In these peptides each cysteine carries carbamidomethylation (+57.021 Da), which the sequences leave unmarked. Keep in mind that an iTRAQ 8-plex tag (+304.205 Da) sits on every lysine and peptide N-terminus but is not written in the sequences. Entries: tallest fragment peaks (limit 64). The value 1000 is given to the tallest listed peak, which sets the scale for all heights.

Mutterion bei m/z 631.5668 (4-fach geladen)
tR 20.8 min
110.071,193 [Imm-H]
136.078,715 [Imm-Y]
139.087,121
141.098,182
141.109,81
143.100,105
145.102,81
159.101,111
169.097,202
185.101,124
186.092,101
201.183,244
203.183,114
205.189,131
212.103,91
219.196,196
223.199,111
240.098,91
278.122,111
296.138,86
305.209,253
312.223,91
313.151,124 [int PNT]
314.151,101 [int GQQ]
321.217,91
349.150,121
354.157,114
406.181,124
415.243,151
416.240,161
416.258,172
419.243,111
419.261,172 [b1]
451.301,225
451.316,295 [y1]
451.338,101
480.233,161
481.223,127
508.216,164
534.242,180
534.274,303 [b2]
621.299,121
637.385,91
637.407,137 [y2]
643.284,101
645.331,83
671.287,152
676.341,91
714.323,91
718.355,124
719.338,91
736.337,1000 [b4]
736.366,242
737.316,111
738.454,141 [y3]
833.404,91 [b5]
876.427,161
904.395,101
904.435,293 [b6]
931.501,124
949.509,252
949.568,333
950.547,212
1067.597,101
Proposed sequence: NDSDPAYGQQGHPNTWK (prob. 0.99)
Theoretical neutral mass: 2522.2400 Da | Precursor error: -0.7 ppm | From protein: LIM zinc-binding domain-containing protein (LPP, A0ABI8AAJ6) | Precursor neutral mass: 2522.238 Da | Order not fixed by the main ion series: S3-D4, Y7-N14

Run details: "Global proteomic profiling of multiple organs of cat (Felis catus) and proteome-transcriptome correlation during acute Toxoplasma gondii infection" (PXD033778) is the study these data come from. Organism: Felis catus. The sample: time: 7 days post-infection. Proteins were subjected to digestion with trypsin. Recorded on TripleTOF 5600.